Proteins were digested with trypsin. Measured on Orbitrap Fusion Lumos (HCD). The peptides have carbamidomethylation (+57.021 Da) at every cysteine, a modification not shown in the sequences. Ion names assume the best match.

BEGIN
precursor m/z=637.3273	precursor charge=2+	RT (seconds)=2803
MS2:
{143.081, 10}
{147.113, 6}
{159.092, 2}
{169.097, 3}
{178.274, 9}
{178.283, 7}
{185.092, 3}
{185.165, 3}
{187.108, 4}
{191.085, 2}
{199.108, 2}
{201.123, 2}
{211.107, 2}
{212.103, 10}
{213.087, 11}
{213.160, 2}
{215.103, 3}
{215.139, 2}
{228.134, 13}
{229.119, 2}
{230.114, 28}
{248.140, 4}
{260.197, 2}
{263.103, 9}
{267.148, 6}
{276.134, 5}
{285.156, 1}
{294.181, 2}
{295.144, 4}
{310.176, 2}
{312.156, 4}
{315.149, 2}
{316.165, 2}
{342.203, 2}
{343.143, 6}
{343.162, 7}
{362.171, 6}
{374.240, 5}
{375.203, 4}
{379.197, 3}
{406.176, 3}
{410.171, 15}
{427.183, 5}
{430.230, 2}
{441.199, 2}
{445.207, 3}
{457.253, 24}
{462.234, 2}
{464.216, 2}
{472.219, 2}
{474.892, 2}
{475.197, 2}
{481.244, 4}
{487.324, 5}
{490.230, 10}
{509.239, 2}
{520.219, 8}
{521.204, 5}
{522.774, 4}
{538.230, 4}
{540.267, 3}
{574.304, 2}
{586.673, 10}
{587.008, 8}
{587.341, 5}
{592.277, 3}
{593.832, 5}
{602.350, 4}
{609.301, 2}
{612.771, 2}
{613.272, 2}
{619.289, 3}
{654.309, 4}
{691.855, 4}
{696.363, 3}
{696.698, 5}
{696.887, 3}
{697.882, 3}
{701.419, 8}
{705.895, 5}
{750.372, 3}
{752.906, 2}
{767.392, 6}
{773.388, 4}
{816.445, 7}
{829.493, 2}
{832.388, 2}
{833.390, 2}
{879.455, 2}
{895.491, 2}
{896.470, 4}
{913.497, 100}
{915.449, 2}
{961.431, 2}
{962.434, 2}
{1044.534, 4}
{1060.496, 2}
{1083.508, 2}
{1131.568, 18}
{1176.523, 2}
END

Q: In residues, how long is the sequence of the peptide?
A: Residues: 11.

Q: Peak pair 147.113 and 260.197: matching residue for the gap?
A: Gap of 113.084 observed, consistent with residue mass 113.084 for leucine or isoleucine (L/I).

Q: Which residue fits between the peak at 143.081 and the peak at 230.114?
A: Spacing 87.033 -> serine (S), residue mass 87.032.

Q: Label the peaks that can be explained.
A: b(1) = 143.081; y(1) = 147.113; internal PD-CO = 185.092; internal DV-CO = 187.108; internal DL-CO = 201.123; b(2)-H2O = 212.103; internal PD = 213.087; internal DV = 215.103; internal LN = 228.134; internal DL = 229.119; b(2) = 230.114; y(2) = 260.197; internal PDV = 312.156; b(3)-H2O = 343.143; internal DLN = 343.162; y(3) = 374.240; internal PDVD = 427.183; y(8)²⁺ = 457.253; y(4) = 487.324; y(9)²⁺ = 522.774; internal PDVDL = 540.267; y(5) = 602.350; internal PDVDLN = 654.309; y(6) = 701.419; y(7) = 816.445; y(8)-H2O = 895.491; y(8)-NH3 = 896.470; y(8) = 913.497; y(9) = 1044.534; y(10) = 1131.568

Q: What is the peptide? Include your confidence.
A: (carb)-VSMPDVDLNLK
Estimated probability: 85%